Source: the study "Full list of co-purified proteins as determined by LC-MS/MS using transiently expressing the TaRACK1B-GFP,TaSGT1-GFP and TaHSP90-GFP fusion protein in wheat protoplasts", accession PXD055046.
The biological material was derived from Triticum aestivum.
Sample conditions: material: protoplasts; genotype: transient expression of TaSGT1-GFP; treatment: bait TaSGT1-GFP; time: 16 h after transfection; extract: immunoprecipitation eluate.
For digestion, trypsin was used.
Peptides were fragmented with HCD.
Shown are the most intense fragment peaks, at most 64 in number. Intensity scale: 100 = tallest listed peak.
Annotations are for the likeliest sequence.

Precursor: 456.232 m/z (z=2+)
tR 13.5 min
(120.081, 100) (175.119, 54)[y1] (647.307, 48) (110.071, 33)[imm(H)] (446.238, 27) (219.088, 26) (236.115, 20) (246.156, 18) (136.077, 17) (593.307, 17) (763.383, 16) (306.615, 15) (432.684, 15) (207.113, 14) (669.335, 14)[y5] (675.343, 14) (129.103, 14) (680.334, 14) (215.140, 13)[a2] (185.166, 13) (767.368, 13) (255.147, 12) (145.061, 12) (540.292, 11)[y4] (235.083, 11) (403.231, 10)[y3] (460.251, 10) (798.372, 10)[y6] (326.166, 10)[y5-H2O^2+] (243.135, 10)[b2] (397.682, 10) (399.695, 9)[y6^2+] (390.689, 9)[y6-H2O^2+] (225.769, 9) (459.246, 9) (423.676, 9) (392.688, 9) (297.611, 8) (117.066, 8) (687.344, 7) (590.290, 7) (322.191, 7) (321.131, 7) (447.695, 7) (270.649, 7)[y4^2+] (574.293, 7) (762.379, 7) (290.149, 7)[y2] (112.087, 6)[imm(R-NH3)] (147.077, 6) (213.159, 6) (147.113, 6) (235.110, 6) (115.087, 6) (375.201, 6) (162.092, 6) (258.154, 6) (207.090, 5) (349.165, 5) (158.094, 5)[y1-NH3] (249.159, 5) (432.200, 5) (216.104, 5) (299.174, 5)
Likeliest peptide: LEEHLDR
Match confidence: 98%
Elemental formula: C38H62N12O14
Theoretical neutral mass: 910.4508 Da
Matched intensity: 25%
Bonds covered: 6 of 6
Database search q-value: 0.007
Neutral mass: 910.449 Da
Probably mixed in: FSTNTSPR, 2+, precursor 455.22. Ions: 235.110 b2 | 460.251 y4 | 574.293 y5 | 675.343 y6 | 762.379 y7